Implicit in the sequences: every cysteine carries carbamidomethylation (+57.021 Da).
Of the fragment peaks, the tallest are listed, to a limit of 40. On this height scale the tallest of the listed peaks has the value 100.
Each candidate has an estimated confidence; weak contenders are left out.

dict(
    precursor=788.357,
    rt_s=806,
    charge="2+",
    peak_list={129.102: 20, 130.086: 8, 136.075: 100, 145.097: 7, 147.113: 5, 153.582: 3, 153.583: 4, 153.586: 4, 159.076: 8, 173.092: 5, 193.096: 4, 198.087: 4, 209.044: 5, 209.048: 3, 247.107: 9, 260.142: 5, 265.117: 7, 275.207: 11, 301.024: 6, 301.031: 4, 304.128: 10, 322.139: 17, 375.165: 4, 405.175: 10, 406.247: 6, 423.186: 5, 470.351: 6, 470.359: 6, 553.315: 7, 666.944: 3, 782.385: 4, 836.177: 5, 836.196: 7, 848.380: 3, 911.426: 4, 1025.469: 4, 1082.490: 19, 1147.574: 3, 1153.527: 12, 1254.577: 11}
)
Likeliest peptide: TGYTAGNENDFMKK
Conf.: 0.99
Molecular formula: C67H102N18O24S
Theoretical neutral mass: 1574.7035 Da
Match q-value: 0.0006
Measured neutral mass: 1574.699 Da
Order not shown by the fragments: T1-G2, N9-D10
What each peak is: Y immonium (136.075); y1-H2O (129.102); y9 (1082.490); b3 (322.139); y10 (1153.527); y2 (275.207); y11 (1254.577); b4-H2O (405.175); b3-H2O (304.128); int(YT-H2O) (247.107); b2 (159.076); y1-NH3 (130.086); int(TA-CO) (145.097); y4 (553.315); int(YT) (265.117); y3 (406.247); y1 (147.113); int(TA) (173.092); int(MK) (260.142); b4 (423.186); y8 (1025.469); y7 (911.426); y6 (782.385)

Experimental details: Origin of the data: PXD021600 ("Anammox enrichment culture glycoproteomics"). The study covers Candidatus Kuenenia stuttgartensis and Candidatus Brocadia sapporoensis. Recorded for this sample: material: enrichment culture biomass. Proteolysis was carried out with trypsin. Instrument and fragmentation method: Q Exactive, HCD.